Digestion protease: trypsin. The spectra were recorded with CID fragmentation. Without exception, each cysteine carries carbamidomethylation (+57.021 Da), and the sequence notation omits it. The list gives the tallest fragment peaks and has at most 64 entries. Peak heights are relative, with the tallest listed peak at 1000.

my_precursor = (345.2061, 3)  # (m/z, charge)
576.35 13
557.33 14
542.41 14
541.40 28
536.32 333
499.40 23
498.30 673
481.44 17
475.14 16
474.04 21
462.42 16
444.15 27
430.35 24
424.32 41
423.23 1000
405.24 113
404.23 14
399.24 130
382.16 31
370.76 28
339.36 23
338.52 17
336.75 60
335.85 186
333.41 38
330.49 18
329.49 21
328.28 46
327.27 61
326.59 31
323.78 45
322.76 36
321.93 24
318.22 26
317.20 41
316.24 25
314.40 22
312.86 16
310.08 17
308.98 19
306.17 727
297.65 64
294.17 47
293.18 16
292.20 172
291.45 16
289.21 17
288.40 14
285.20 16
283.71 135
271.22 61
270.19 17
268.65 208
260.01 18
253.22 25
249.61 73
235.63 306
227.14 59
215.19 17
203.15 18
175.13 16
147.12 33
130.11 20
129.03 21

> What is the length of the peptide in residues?
It has 9 residues.

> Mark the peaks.
423.23  y3
498.30  b5
536.32  y4
399.24  b4
285.20  b3

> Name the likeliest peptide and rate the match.
* KVGNVIEFK (confidence 0.85)

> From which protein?
Uncharacterized protein YkvS (ykvS, O31684), residues 5 to 13.

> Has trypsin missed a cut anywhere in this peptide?
1, on the C-terminal side of K1.